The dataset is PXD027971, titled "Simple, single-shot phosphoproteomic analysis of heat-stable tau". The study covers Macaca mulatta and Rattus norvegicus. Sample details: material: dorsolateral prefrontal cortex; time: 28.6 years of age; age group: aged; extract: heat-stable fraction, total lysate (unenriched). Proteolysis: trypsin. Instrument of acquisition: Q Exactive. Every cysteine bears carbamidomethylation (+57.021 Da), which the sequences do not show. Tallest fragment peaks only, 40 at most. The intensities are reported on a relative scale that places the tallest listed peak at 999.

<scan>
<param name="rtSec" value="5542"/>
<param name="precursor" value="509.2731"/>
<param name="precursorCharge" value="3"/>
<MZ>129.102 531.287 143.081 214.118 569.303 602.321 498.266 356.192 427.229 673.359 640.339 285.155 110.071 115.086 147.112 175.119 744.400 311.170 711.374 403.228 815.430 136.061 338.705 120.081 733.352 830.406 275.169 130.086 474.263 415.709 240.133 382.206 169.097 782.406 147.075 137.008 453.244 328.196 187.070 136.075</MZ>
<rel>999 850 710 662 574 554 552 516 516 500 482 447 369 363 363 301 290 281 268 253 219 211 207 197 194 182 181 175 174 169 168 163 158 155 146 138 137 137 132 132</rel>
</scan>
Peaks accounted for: 115.086 a2, 129.102 y1-18, 130.086 y1-17, 143.081 b2, 147.112 y1, 214.118 b3, 275.169 y3, 285.155 b4, 328.196 y4-18, 356.192 b5, 403.228 y5, 427.229 b6, 474.263 y6, 498.266 b7, 531.287 y7, 569.303 b8, 602.321 y8, 640.339 b9, 673.359 y9, 711.374 b10, 744.400 y10, 782.406 b11, 815.430 y11
Suggested sequence: AAAAAAAAAAAAAAGAGAGAK
Chance of being right: 99%
Elemental formula: C63H108N22O22 | Monoisotopic mass: 1524.8009 Da | Mass error: -2.2 ppm | Backbone bonds with an ion: 17 of 20 | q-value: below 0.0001 | Source protein: Solute carrier family 12 member 2 (SLC12A2, H9FYQ0) | Protein positions: 93-113